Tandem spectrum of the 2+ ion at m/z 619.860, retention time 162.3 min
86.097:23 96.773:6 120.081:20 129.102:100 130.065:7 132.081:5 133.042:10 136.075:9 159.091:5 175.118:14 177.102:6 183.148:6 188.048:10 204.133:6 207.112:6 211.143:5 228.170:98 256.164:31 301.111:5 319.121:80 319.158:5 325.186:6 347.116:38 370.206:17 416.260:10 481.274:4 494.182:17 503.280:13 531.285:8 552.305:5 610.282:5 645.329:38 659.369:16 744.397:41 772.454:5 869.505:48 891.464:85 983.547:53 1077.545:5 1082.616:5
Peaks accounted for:
m/z 129.102: a1
m/z 228.170: a2
m/z 983.547: y10
m/z 869.505: y9
m/z 256.164: b2
m/z 86.097: imm. L/I
m/z 370.206: b3
m/z 659.369: y7
m/z 503.280: y5
m/z 183.148: int. PL-CO
m/z 325.186: int. NPL
m/z 204.133: y2
m/z 772.454: y8
m/z 1082.616: y11
m/z 319.158: y3
m/z 211.143: int. PL
Assignment: [Carbamidomethyl]-VVNPLGVAIDGK (fair)
Neutral mass: 1237.705 Da

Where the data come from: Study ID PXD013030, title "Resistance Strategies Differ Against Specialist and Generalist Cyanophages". The digest was prepared with trypsin. Acquired on Q Exactive with HCD.